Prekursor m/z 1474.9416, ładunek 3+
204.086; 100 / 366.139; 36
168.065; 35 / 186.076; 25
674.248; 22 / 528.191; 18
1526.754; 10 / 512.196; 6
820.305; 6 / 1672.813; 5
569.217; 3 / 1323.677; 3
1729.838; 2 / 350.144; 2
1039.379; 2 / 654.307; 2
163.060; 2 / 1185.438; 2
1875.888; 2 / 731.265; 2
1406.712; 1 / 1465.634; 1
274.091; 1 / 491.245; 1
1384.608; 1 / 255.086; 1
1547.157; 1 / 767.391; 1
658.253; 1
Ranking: {"IVNETLYENTK with an N-glycan of about 3098 Da, composition not settled, taking the precursor as the M+1 isotope peak": "highly likely"}
Precursor neutral mass: 4421.803 Da
Annotation: 168.065 [HexNAc-2H2O oxonium]; 186.076 [HexNAc-H2O oxonium]; 204.086 [HexNAc oxonium]; 274.091 [NeuAc-H2O oxonium]; 366.139 [HexHexNAc oxonium]; 491.245 [y4]; 512.196 [HexHexNAcFuc oxonium]; 528.191 [Hex2HexNAc oxonium]; 654.307 [y5]; 767.391 [y6]; 1323.677 [Y0]; 1526.754 [Y1]; 1672.813 [Y1+Fuc]; 1729.838 [Y2]; 1875.888 [Y2+Fuc]

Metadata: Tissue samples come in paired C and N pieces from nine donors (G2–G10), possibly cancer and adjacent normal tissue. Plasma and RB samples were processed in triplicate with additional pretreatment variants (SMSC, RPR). Proteins digested either in solution (ISD) or by protein aggregation capture (PAC); optional plasma pretreatments coded SMSC and RPR; LC-MS/MS proteomics. Enzyme used for proteolysis: trypsin. Fragmentation | HCD.